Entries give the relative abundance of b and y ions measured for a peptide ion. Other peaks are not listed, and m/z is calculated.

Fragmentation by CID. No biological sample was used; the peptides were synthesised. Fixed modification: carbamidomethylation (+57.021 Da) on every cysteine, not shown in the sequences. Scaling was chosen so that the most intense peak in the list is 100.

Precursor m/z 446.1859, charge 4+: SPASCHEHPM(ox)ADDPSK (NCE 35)
147.1128	1% y1
166.1024	1% y3^2
185.0921	4% b2
234.1448	1% y2
256.1292	1% b3
281.1294	1% y5^2
302.7889	1% b8^3
320.6290	1% b6^2
331.1976	57% y3
335.1399	1% b9^3
338.4834	1% y9^3
343.1612	1% b4
384.1517	2% b10^3
385.1503	1% b7^2
390.1656	1% y7^2
407.8307	2% b11^3
427.1839	2% y11^3
438.6920	49% y8^2
446.1730	1% b12^3
446.2245	1% y4
453.6798	11% b8^2
480.5275	1% y12^3
484.5153	100% b13^3
502.2061	1% b9^2
503.1919	1% b5
507.2215	1% y9^2
509.5381	3% y13^3
516.8663	1% b14^3
533.2172	55% y14^3
561.2515	1% y5
565.5681	36% y15^3
571.7428	2% y10^2
575.7239	2% b10^2
611.2424	1% b11^2
632.2886	1% y6
640.2508	2% b6
640.2722	2% y11^2
668.7559	4% b12^2
720.2875	1% y12^2
726.2693	4% b13^2
763.8036	1% y13^2
769.2933	1% b7
774.7957	1% b14^2
779.3240	1% y7
799.3221	1% y14^2
818.3118	1% b15^2
876.3768	1% y8
906.3523	1% b8
1013.4357	1% y9
1142.4783	1% y10

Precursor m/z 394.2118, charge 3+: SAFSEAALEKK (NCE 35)
138.1075	1% y2^2
147.1128	1% y1
159.0764	7% b2
202.6288	1% y3^2
259.1708	1% y4^2
275.2078	1% y2
294.6894	1% y5^2
306.1448	1% b3
330.2080	1% y6^2
404.2504	1% y3
438.2453	8% y8^2
511.7795	100% y9^2
517.3344	1% y4
522.2195	1% b5
547.2980	5% y10^2
588.3715	1% y5
593.2566	1% b6
659.4086	1% y6
664.2937	1% b7
777.3777	1% b8
788.4512	1% y7
875.4833	1% y8
906.4203	1% b9

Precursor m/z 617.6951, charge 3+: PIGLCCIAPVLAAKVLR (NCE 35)
175.1190	1% y1
211.1441	5% b2
258.1868	1% y4^2
268.1656	6% b3
288.2030	1% y2
293.7054	1% y5^2
329.2239	1% y6^2
381.2496	4% b4
385.7660	4% y7^2
387.2714	5% y3
435.3002	1% y8^2
483.8266	19% y9^2
515.3664	5% y4
519.3452	9% y10^2
541.2803	7% b5
575.8871	3% y11^2
586.4035	10% y5
655.9025	13% y12^2
657.4406	15% y6
701.3109	4% b6
732.9069	1% b14^2
735.9178	37% y13^2
770.5247	8% y7
782.4411	1% b15^2
792.4598	8% y14^2
814.3950	6% b7
820.9706	100% y15^2
869.5931	2% y8
877.5126	6% y16^2
885.4321	12% b8
966.6459	19% y9
982.4849	1% b9
1037.6830	5% y10
1081.5533	5% b10
1150.7671	1% y11
1194.6373	1% b11
1265.6744	1% b12
1310.7977	1% y12
1336.7115	1% b13

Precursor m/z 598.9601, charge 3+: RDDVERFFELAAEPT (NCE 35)
217.1183	7% y2
272.1353	1% b2
308.1403	1% b5^2
346.1609	1% y3
386.1908	1% b6^2
387.1623	1% b3
417.1980	1% y4
459.7250	1% b7^2
486.2307	1% b4
488.2351	1% y5
533.2593	2% b8^2
615.2733	1% b5
654.3226	2% b10^2
655.3248	1% y11^2
689.8411	2% b11^2
725.3597	8% b12^2
730.3618	1% y7
762.3724	1% y13^2
771.3744	1% b6
789.8810	100% b13^2
838.4073	2% b14^2
877.4302	1% y8
918.4428	1% b7
1024.4985	1% y9
1065.5112	1% b8
1194.5538	1% b9
1307.6378	1% b10

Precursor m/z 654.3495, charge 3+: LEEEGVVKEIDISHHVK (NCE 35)
243.1339	10% b2
246.1812	2% y2
304.1692	1% y5^2
360.7112	4% y6^2
372.1765	5% b3
383.2401	3% y3
418.2247	4% y7^2
474.7667	4% y8^2
501.2191	3% b4
507.2611	3% b9^2
520.2991	4% y4
539.2880	6% y9^2
558.2406	3% b5
563.8032	5% b10^2
603.3355	5% y10^2
607.3311	10% y5
621.3167	6% b11^2
702.4039	4% y12^2
720.4152	7% y6
721.3747	3% b13^2
730.9146	23% y13^2
756.3774	4% b7
789.9041	1% b14^2
795.4359	19% y14^2
835.4421	10% y7
858.4336	9% b15^2
859.9572	100% y15^2
884.4724	1% b8
907.9678	13% b16^2
924.4785	15% y16^2
948.5261	4% y8
1013.5150	3% b9
1077.5687	2% y9
1126.5990	1% b10
1205.6637	1% y10
1241.6260	3% b11
1304.7321	1% y11
1354.7101	1% b12
1578.8010	1% b14

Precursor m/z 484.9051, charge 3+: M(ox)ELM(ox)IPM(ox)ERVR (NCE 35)
175.1190	8% y1
274.1874	1% y2
277.0853	11% b2
280.1692	1% y4^2
390.1693	14% b3
402.2133	47% y6^2
430.2885	5% y3
458.7553	23% y7^2
532.2730	65% y8^2
537.2047	7% b4
559.3311	3% y4
588.8150	100% y9^2
590.2640	9% b9^2
639.7982	3% b10^2
650.2888	3% b5
653.3363	25% y10^2
706.3665	1% y5
803.4193	1% y6
1023.4196	1% b8
1179.5206	1% b9